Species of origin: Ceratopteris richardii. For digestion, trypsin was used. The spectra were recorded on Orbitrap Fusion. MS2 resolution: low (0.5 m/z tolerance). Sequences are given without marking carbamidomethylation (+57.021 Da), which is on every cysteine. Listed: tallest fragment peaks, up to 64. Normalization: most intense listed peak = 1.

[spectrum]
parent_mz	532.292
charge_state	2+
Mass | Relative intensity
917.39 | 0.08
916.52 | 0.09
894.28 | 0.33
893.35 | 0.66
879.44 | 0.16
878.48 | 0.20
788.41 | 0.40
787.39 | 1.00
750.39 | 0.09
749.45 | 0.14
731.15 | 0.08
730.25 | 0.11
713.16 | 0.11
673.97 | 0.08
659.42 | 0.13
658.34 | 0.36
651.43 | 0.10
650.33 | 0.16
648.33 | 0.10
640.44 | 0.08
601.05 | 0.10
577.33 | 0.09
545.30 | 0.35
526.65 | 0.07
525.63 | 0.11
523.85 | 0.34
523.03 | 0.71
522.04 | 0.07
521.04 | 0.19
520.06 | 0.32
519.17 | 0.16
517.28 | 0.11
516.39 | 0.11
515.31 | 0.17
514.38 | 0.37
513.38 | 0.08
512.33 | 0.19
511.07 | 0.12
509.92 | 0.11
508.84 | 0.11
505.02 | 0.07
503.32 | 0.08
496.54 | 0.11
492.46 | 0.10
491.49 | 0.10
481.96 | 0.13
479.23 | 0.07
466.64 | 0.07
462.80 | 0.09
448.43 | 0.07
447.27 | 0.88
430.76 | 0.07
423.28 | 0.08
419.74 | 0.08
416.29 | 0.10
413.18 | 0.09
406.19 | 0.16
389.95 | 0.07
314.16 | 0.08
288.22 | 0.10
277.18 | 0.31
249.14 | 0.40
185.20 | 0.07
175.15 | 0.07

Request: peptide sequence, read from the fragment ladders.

The precursor ion at m/z 532.292 carries charge 2+, so its neutral mass is 1062.569 Da.

y ions read from the C-terminal end; the starting point is water plus a proton (19.018):
y1 175.15: +156.13 = R
y2 288.22: +113.07 = L/I
y3 416.29: +128.07 = K/Q
y4 545.30: +129.01 = E
y5 658.34: +113.04 = L/I
y6 787.39: +129.05 = E
Going from the last y ion to the whole peptide (MH+): 276.19 = a mass that would fit E + F, or E + M(+15.99), or L/I + Y

In the b series, reading runs from the N-terminus and begins at a proton (1.007):
b2 277.18: +276.17 = a mass that would fit E + F, or E + M(+15.99), or L/I + Y
b3 406.19: +129.01 = E
b4 519.17: +112.98 = L/I
b5 648.33: +129.16 = E
The last b ion falls 397.24 short of MH+ minus water, which corresponds to a gap that this step does not resolve

These steps get as far as <276.17>ELE(K/Q)LR, leaving the gaps open. Leu and Ile weigh the same, so both are written L.

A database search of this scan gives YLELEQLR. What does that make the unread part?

The gap of 276.17 is YL, calculated 276.147.
Total: 1062.571 Da calculated, 1062.569 Da from the precursor.

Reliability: 99%
Marked peaks: 787.39 y6, 523.03 precursor-H2O++, 788.41 y6 isotope, 249.14 a2, 658.34 y5, 545.30 y4, 277.18 b2, 519.17 b4, 406.19 b3, 659.42 y5 isotope, 416.29 y3, 288.22 y2, 648.33 b5, 640.44 y5-H2O, 175.15 y1